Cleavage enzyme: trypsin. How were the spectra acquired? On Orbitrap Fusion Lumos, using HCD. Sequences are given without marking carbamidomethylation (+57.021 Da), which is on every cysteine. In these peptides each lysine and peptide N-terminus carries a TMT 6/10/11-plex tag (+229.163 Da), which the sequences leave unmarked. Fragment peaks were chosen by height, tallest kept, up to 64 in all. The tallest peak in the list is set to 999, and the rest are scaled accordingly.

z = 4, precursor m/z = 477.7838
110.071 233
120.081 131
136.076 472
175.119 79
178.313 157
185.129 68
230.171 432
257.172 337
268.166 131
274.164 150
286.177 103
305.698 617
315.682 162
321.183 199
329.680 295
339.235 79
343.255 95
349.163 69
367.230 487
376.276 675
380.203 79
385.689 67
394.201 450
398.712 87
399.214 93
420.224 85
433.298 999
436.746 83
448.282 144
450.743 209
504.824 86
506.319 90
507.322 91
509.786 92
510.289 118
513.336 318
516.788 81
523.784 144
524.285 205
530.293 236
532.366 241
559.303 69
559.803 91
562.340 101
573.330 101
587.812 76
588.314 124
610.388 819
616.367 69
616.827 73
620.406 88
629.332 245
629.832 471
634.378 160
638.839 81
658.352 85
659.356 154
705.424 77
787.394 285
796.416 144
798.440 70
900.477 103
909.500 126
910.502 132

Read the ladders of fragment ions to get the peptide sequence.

With m/z 477.7838 and charge 4+, the precursor has a neutral mass of 1907.106 Da.

We read the y series from the C-terminus, starting from water plus a proton (19.018):
y1 376.276: +357.258 = K(+229.16)
y2 513.336: +137.060 = H
y3 610.388: +97.052 = P
Step from the final y ion to the whole peptide (MH+): 1297.73 = a stretch that the mass alone does not identify

b ladder from the N-terminus, baseline proton = 1.007:
b1 367.230: +366.223 = H with the terminal +229.16
b2 530.293: +163.063 = Y
b3 658.352: +128.059 = Q
b4 787.394: +129.042 = E
b5 900.477: +113.083 = L/I

From b 900.477, y 610.388 and the neutral mass: 398.26 = a stretch that the mass alone does not identify

These steps get as far as HYQEL<gap 398.26>PHK, leaving the gaps open. Leu and Ile weigh the same, so both are written L.

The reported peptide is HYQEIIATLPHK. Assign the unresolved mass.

Gap 398.26 -> IATL (398.253)
Peptide mass: 1907.103 Da (calculated).

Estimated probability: 99%
Annotated peaks:
mz,ion
376.276,y1
513.336,y2
257.172,y2^2+
610.388,y3
305.698,y3^2+
448.282,y6^2+
504.824,y7^2+
367.230,b1
530.293,b2
658.352,b3
329.680,b3^2+
787.394,b4
394.201,b4^2+
900.477,b5
450.743,b5^2+
385.689,b4-NH3^2+
339.235,a1
185.129,internal-IA
268.166,internal-IAT-H2O
286.177,internal-IAT
110.071,immonium H
136.076,immonium Y
230.171,intact tag
Probable second peptide in the scan: LSGGDHIHAGTVVGK [z=4] - y2 433.298, y3 532.366, b5 659.356, b6 796.416, b7 909.500